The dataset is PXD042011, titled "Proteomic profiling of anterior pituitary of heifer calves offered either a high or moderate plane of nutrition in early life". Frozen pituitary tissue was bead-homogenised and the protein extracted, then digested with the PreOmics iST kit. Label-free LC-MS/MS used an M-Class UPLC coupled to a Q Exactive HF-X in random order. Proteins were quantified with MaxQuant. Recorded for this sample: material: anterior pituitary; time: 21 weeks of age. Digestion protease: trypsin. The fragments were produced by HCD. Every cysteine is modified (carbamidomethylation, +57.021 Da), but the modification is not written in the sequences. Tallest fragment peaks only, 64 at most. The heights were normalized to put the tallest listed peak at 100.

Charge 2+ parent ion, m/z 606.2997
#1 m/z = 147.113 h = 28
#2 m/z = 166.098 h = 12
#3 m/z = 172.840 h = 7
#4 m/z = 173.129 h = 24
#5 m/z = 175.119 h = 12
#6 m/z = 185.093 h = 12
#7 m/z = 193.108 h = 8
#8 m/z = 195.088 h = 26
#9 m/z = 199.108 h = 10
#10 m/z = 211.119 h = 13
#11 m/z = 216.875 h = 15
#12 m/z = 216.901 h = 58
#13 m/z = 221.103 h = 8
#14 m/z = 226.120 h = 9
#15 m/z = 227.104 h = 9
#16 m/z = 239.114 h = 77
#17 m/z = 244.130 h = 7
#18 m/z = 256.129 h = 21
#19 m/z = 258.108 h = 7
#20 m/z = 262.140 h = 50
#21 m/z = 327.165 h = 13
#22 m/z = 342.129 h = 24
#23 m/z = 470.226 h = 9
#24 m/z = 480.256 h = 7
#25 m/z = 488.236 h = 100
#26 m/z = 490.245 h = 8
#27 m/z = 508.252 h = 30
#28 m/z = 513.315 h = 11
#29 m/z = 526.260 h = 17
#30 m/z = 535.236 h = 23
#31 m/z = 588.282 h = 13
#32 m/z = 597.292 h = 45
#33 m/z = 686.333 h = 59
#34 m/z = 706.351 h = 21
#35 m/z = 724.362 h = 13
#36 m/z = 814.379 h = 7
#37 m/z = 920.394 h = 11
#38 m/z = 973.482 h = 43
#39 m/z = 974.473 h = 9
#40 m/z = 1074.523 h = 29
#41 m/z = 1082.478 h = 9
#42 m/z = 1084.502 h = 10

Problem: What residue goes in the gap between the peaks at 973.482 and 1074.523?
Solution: The residue mass of threonine (T) is 101.048, which matches the gap of 101.041.

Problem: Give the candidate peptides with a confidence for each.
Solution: HTSSLPTPEDK, very strong

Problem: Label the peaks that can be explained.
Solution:
y1: 147.113
y2: 262.140
y4: 488.236
y6: 686.333
y9: 973.482
y10: 1074.523
b2: 239.114
b5: 526.260
b7: 724.362
y2-H2O: 244.130
y4-H2O: 470.226
b2-H2O: 221.103
b5-H2O: 508.252
b7-H2O: 706.351
a2: 211.119
precursor-H2O²⁺: 597.292
int. PT: 199.108
int. PE: 227.104
int. PED: 342.129

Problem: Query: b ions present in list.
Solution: b2, b5 and b7.

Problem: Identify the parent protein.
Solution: Prolactin (PRL, P01239), residues 89 to 99; the same sequence is also encoded elsewhere (other genes: 1).

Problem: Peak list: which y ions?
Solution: y1, y2, y4, y6, y9 and y10.

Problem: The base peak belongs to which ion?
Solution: Assignment for m/z 488.236: y4, i.e. the last 4 residues (PEDK), charge 1+.